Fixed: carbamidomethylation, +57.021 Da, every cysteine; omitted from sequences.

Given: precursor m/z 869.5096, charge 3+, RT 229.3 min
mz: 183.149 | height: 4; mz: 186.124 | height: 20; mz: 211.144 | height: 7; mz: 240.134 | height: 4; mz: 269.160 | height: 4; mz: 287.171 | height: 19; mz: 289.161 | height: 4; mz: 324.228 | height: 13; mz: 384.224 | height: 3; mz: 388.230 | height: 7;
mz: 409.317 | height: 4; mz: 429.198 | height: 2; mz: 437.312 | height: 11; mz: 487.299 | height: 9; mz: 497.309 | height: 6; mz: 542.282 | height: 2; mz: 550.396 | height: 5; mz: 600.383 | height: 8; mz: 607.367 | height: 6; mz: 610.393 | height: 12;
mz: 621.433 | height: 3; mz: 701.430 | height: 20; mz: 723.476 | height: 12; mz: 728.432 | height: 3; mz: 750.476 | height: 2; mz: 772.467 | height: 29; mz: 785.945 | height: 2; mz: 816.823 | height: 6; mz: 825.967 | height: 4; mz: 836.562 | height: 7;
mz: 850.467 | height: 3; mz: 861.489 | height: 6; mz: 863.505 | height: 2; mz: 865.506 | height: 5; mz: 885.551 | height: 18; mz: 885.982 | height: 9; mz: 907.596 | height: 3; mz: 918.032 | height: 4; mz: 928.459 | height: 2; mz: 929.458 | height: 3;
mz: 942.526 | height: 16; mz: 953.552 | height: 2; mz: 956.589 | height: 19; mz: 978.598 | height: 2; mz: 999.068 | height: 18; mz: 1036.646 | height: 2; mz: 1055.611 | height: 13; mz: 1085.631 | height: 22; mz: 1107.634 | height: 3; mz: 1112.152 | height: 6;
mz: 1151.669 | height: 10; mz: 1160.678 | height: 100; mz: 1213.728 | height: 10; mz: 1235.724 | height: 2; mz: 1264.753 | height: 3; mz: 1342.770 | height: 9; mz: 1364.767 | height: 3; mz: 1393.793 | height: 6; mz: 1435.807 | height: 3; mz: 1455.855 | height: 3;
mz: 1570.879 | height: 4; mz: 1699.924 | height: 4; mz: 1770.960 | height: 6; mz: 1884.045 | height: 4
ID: TGKPLLIIAEDIEKEALATLVVNR (confident, 99%)
Calculated mass: 2605.5055 Da; Explained intensity: 94%; Backbone bonds with an ion: 21 of 23; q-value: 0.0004; Order taken from the database: T1-G2, N23-R24
Interpreted peaks:
183.149 int PL-CO
186.124 int GK
211.144 int PL
269.160 b3-H2O
287.171 b3
289.161 y2
324.228 int PLL
384.224 b4
388.230 y3
429.198 int IAED
437.312 int PLLI
487.299 y4
497.309 b5
550.396 int PLLII
600.383 y5
607.367 y11++
610.393 b6
621.433 int PLLIIA
701.430 y6
723.476 b7
728.432 y13++
772.467 y7
785.945 y14++
816.823 y22+++
825.967 b15++
836.562 b8
850.467 y15++
861.489 b16++
863.505 p-H2O+++
885.551 y8
885.982 y16++
907.596 b9
918.032 b17++
942.526 y17++
953.552 b18++
956.589 y9
999.068 y18++
1036.646 b10
1055.611 y19++
1085.631 y10
1112.152 y20++
1151.669 b11
1160.678 y21++
1213.728 y11
1264.753 b12
1342.770 y12
1393.793 b13
1455.855 y13
1570.879 y14
1699.924 y15
1770.960 y16
1884.045 y17

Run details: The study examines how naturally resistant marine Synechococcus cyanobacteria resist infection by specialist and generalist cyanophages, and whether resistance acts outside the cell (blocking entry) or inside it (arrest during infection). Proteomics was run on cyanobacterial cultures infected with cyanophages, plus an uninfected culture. Sample details: organism: Synechococcus; treatment: cyanophage infection. Peptides were generated by digestion with trypsin. Setup: Q Exactive, HCD.